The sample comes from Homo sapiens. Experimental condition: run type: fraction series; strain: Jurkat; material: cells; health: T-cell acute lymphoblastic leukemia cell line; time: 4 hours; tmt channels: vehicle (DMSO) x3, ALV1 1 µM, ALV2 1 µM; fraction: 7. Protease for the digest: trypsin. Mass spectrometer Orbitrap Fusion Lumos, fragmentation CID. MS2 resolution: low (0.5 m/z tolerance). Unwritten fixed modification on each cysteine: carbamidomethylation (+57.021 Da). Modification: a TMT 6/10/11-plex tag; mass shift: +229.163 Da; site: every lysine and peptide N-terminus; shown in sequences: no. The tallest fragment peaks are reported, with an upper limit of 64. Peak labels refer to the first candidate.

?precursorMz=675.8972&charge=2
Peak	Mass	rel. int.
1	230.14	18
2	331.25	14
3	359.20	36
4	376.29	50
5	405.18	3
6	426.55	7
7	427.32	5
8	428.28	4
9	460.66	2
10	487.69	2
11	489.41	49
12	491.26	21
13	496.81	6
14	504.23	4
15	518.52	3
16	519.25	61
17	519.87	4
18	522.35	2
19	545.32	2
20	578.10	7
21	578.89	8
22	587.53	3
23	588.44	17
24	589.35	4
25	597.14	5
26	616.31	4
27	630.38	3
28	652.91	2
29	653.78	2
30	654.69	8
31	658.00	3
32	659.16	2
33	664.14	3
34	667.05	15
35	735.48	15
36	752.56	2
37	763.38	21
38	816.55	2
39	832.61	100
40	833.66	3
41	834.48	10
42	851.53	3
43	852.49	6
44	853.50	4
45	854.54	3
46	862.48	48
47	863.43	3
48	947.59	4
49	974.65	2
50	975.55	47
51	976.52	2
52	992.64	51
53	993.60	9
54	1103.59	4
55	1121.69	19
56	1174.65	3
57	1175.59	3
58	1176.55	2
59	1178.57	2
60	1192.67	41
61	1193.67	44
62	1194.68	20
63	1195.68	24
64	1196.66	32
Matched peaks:
331.25 a1
359.20 b1
376.29 y1
489.41 y2
491.26 a2
496.81 y6++
519.25 b2
588.44 y3
589.35 y3 iso1
616.31 b3
667.05 prec-H2O++
735.48 y4
763.38 b4
832.61 y5
833.66 y5 iso1
834.48 a5
862.48 b5
863.43 b5 iso1
947.59 a6
975.55 b6
976.52 b6 iso1
992.64 y6
993.60 y6 iso1
Top candidate: ECPFVIK
Certainty: 99%
Elemental formula: C57[13C]8H105N11[15N]2O15S; Share of listed intensity explained: 65%; Bonds covered: 6 of 6; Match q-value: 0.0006; Protein's organism: Homo sapiens; Neutral mass: 1349.780 Da; Order not shown by the fragments: none